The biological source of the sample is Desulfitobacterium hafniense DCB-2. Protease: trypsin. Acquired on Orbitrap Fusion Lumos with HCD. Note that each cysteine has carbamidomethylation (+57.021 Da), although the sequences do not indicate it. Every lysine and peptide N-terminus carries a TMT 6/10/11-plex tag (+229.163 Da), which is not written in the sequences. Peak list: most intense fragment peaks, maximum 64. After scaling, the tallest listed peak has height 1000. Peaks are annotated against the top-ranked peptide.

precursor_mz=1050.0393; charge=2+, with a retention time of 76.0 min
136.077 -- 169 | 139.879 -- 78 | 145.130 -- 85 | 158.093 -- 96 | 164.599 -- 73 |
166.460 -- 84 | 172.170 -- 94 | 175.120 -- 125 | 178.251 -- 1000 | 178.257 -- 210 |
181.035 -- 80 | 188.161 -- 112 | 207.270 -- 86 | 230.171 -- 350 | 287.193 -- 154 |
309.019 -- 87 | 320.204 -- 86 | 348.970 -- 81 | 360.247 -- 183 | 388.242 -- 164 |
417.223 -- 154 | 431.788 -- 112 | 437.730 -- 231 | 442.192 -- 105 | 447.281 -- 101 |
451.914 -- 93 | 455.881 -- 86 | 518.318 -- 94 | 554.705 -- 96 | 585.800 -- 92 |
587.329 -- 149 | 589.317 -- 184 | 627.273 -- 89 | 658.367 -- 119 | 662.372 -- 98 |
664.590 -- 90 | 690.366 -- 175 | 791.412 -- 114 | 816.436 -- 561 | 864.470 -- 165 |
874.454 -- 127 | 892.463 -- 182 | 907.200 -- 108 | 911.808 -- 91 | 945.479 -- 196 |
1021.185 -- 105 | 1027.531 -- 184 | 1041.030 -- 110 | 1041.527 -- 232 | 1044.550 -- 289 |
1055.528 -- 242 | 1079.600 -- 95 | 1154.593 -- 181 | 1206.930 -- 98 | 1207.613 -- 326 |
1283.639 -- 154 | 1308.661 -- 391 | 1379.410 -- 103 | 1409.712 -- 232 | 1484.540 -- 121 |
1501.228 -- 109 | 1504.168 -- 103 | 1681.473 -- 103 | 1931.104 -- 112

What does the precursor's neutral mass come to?
2098.064 Da, found by subtracting 1.00728 from the m/z and multiplying the difference by 2.

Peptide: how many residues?
Peptide length = 20 residues.

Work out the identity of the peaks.
y1 +R 175.120, y5 417.223, y7 +GI 587.329, y8 +A 658.367, y10 +SA 816.436, y11 +E 945.479, y12 +V 1044.550, y13 +Y 1207.613, y14 +T 1308.661, y15 +T 1409.712, b1 +G 287.193, b2 +T 388.242, b4 +SN 589.317, b5 +T 690.366, b6 +T 791.412, b7 +T 892.463, b8 +Y 1055.528, b9 +V 1154.593, b10 +E 1283.639, y1-NH3 158.093, y12-NH3 1027.531, b7-H2O 874.454, a2 360.247, a3 447.281, a5 662.372, a7 864.470, p-H2O++ 1041.030, p-NH3++ 1041.527, Imm-Y 136.077, whole tag 230.171

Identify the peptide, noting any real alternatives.
- GTSNTTTYVESAAGIGAGGR (very high, 99%)

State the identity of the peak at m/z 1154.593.
m/z 1154.593 is b9: the first 9 residues (GTSNTTTYV), charge 1+.

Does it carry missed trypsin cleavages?
No missed sites.